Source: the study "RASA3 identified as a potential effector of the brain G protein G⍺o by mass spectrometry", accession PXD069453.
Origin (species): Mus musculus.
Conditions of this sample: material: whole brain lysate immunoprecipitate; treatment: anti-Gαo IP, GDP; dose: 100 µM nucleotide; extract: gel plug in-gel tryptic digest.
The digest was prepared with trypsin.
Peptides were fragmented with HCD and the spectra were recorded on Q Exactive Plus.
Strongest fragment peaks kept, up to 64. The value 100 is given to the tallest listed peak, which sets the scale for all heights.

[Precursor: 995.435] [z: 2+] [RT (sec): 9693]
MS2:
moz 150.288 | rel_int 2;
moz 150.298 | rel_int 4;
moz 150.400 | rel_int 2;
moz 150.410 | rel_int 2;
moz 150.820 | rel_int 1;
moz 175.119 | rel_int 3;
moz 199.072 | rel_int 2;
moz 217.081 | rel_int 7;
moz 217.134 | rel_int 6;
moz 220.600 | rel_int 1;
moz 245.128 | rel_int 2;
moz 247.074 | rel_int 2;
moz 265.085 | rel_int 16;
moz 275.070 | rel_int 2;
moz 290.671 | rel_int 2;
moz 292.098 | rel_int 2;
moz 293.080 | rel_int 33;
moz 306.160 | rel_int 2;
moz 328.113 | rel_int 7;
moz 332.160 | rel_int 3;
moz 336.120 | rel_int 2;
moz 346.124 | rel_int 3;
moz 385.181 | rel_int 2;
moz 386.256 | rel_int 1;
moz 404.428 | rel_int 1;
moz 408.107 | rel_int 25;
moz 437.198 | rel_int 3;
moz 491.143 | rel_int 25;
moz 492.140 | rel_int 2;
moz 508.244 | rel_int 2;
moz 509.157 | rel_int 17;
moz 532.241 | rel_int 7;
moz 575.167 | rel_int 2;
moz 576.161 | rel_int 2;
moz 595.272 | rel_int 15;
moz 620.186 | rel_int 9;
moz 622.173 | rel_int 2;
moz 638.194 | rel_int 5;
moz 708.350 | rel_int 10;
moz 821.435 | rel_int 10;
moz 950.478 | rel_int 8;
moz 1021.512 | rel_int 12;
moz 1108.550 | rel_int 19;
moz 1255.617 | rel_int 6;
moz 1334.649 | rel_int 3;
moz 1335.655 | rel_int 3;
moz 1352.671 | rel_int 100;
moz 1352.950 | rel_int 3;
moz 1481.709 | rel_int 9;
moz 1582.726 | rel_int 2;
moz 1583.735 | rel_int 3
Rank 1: M[+31.9898]EDTEPFSAELLSAMMR (confidence 0.85)
Theoretical neutral mass: 1988.8530 Da
Bond coverage: 15 of 16
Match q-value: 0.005
From protein: Guanine nucleotide-binding protein G(o) subunit alpha (Gnao1, P18872)
Order not fixed by the main ion series: M1-E2
Peak labels: 175.119: y1 | 199.072: internal DT-H2O | 217.081: internal DT | 217.134: internal PF-CO | 245.128: internal PF | 265.085: a2 | 275.070: b2-H2O | 293.080: b2 | 306.160: y2 | 328.113: internal EDT-H2O | 332.160: internal PFS | 346.124: internal EDT | 408.107: b3 | 437.198: y3 | 491.143: b4-H2O | 508.244: y4 | 509.157: b4 | 532.241: internal PFSAE | 595.272: y5 | 620.186: b5-H2O | 638.194: b5 | 708.350: y6 | 821.435: y7 | 950.478: y8 | 1021.512: y9 | 1108.550: y10 | 1255.617: y11 | 1334.649: y12-H2O | 1335.655: y12-NH3 | 1352.671: y12 | 1481.709: y13